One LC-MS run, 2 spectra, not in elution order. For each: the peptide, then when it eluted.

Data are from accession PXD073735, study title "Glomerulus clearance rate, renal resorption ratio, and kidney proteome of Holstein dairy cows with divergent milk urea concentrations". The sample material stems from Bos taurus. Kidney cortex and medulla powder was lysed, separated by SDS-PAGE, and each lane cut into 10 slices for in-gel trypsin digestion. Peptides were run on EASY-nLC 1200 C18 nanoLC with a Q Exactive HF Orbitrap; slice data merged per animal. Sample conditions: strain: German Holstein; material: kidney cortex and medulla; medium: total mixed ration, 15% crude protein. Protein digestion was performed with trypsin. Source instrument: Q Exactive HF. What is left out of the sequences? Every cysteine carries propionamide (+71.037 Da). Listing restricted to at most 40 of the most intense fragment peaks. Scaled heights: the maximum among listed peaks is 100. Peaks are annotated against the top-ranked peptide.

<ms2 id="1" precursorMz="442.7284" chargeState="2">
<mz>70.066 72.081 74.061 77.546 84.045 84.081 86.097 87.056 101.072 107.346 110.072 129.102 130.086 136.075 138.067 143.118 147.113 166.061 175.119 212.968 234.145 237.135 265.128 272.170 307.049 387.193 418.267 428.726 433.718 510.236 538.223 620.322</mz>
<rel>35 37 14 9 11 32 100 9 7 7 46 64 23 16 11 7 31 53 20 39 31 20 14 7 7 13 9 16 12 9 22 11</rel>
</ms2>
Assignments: y1 +K (147.113) | y2 +S (234.145) | y4 +AI (418.267) | y6 +SD (620.322) | b1 +(fo)-H (166.061) | b2 +V (265.128) | b5 +SDA (538.223) | y1-H2O (129.102) | y1-NH3 (130.086) | a1 (138.067) | a2 (237.135) | parent-H2O++ (433.718) | immonium V (72.081) | immonium K-NH3 (84.081) | immonium L/I (86.097) | immonium H (110.072)
What it could be:
  (fo)-HVSDAISK (confidence 0.90)
Recorded at 19.5 min

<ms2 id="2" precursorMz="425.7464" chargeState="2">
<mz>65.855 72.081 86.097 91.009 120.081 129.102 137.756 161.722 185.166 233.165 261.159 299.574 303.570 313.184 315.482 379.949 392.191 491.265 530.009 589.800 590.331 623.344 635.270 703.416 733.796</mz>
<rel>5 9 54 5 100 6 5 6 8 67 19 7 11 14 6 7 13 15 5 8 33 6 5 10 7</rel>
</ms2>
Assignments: y3 +MNK (392.191) | y4 +V (491.265) | y6 +IV (703.416) | b2 +FI (261.159) | b5 +VVM (590.331) | y1-H2O (129.102) | a2 (233.165) | immonium V (72.081) | immonium L/I (86.097) | immonium F (120.081)
What it could be:
  FIVVMNK (confidence 0.98)
Recorded at 46.1 min